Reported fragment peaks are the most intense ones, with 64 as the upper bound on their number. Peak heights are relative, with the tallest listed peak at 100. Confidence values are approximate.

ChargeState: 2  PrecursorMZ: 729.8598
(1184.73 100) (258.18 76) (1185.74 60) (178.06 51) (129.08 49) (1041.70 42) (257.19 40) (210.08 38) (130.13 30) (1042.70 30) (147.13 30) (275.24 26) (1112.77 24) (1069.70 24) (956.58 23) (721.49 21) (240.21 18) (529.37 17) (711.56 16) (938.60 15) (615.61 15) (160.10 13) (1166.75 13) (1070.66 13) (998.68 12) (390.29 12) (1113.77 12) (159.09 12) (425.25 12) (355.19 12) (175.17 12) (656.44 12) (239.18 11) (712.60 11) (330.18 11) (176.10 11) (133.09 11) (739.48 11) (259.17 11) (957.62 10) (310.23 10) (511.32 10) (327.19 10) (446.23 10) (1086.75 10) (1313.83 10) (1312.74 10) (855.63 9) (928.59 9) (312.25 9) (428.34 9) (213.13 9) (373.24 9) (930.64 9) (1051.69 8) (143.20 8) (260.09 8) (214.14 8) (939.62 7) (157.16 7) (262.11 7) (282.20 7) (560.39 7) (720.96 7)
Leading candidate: E(+57.02)WRPIC(+57.02)GIDQK
Chance of being right: 0.60
Could also be: (+57.02)-EWRPIC(+57.02)GIDQK, 0.15
The doubt is over which residue is modified.
Peak labels (top candidate):
mz,ion
129.08,y1-H2O
147.13,y1
257.19,y2-H2O
258.18,y2-NH3
275.24,y2
355.19,b2-H2O
373.24,b2
390.29,y3
511.32,b3-H2O
529.37,b3
560.39,y5
720.96,precursor-H2O++
739.48,b5
928.59,a7
930.64,y8
938.60,b7-H2O
956.58,b7
957.62,b7 13C
1051.69,b8-H2O
1069.70,b8
1070.66,b8 13C
1086.75,y9
1166.75,b9-H2O
1184.73,b9
1185.74,b9 13C
1312.74,b10
1313.83,b10 13C

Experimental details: Proteolysis: trypsin. Frag. method: HCD. MS2 resolution: low (0.5 m/z tolerance).